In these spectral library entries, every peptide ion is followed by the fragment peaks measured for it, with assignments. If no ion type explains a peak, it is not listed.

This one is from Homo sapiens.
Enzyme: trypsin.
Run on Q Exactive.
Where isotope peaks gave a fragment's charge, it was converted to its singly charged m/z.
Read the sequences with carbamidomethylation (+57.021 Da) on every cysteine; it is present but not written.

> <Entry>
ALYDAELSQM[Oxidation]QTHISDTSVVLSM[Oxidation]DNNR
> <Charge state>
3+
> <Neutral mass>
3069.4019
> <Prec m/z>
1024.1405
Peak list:
'185.128': 0.34 "b2"
'314.170': 0.03 "AEL internal"
'316.113': 0.18 "DAE internal"
'350.135': 0.38 "YDA internal"
'352.199': 0.05 "THI internal"
'386.179': 0.04 "y3-NH3"
'392.182': 0.15 "LYD internal"
'403.205': 0.70 "y3"
'429.199': 0.11 "DAEL internal"
'463.220': 0.19 "b4"
'479.179': 0.10 "YDAE internal"
'506.263': 0.06 "a5"
'518.233': 0.19 "y4"
'534.257': 0.11 "b5"
'601.269': 0.15 "y5-CH4SO"
'663.299': 0.16 "b6"
'688.300': 0.80 "y6-CH4SO"
'752.298': 0.77 "y6"
'801.385': 0.85 "y7-CH4SO"
'848.364': 0.04 "y7-NH3"
'865.384': 0.65 "y7"
'900.457': 0.65 "y8-CH4SO"
'964.451': 0.51 "y8"
'999.524': 0.26 "y9-CH4SO"
'1063.515': 0.22 "y9"
'1086.561': 0.23 "y10-CH4SO"
'1150.558': 0.24 "y10"
'1187.603': 0.45 "y11-CH4SO"
'1251.602': 0.35 "y11"
'1302.627': 0.11 "y12-CH4SO"
'1366.629': 0.07 "y12"
'1389.661': 1.00 "y13-CH4SO"
'1453.662': 0.64 "y13"
'1502.745': 0.37 "y14-CH4SO"
'1639.799': 0.17 "y15-CH4SO"
'1703.795': 0.06 "y15"
'1704.786': 0.11 "b15"
'1804.864': 0.05 "y16"
$$$$
Match confidence: 0.99

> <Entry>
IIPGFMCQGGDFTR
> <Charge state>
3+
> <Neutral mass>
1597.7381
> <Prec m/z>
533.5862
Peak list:
'199.181': 0.66 "a2"
'203.117': 0.04 "y3-H2O++"
'221.127': 0.02 "FT-CO internal"
'227.175': 0.14 "b2"
'249.124': 0.03 "FT internal"
'259.140': 0.12 "y2-NH3"
'276.165': 0.18 "y2"
'289.096': 0.03 "CQ internal"
'292.079': 0.04 "MC internal"
'302.150': 0.85 "PGF internal"
'423.235': 0.74 "y3"
'433.189': 0.21 "PGFM internal"
'462.192': 0.02 "y8-NH3++"
'538.263': 0.13 "y4"
'593.219': 0.04 "PGFMC internal"
'595.282': 0.19 "y5"
'634.295': 0.03 "y6-H2O"
'635.281': 0.02 "y6-NH3"
'652.306': 1.00 "y6"
'762.368': 0.03 "y7-H2O"
'763.337': 0.32 "y7-NH3"
'780.357': 0.23 "y7"
'940.392': 0.39 "y8"
'1071.426': 0.22 "y9"
'1275.531': 0.37 "y11"
$$$$
Match confidence: 0.99

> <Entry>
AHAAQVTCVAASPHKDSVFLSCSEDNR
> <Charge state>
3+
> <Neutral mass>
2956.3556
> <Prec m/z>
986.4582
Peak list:
'181.109': 0.17 "a2"
'200.103': 0.02 "AQ internal"
'207.124': 0.01 "PH-CO internal"
'209.103': 1.00 "b2"
'235.119': 0.14 "PH internal"
'262.086': 0.03 "TC internal"
'262.129': 0.13 "b3-H2O"
'266.161': 0.07 "HK internal"
'271.141': 0.05 "AAQ internal"
'272.135': 0.07 "y2-NH3"
'280.140': 0.64 "b3"
'289.162': 0.56 "y2"
'331.142': 0.02 "CVA internal"
'333.164': 0.02 "b4-H2O"
'351.178': 0.15 "b4"
'361.156': 0.02 "VTC internal"
'363.214': 0.07 "PHK internal"
'370.208': 0.02 "AAQV internal"
'404.190': 0.02 "y3"
'408.199': 0.03 "HAAQ internal"
'432.190': 0.02 "TCVA internal"
'451.240': 0.02 "a5"
'478.244': 0.03 "PHKD internal"
'479.238': 0.19 "b5"
'550.313': 0.02 "a6"
'578.306': 0.13 "b6"
'620.263': 0.03 "y5"
'679.353': 0.02 "b7"
'780.292': 0.03 "y6"
'839.382': 0.02 "b8"
'867.328': 0.27 "y7"
'887.405': 0.01 "y15-NH3++"
'980.410': 0.18 "y8"
'1009.502': 0.02 "b10"
'1127.486': 0.34 "y9"
'1167.559': 0.02 "b12"
'1226.553': 0.09 "y10"
'1295.586': 0.04 "y11-H2O"
'1304.103': 0.01 "y23++"
'1313.586': 0.47 "y11"
'1428.610': 0.45 "y12"
'1556.713': 0.14 "y13"
'1693.755': 0.02 "y14"
'1790.826': 0.15 "y15"
'1860.838': 0.02 "y16-NH3"
'1877.842': 0.15 "y16"
'1948.868': 0.02 "y17"
'2019.918': 0.04 "y18"
'2678.242': 0.12 "y24"
'2749.267': 0.14 "y25"
$$$$
Match confidence: 0.99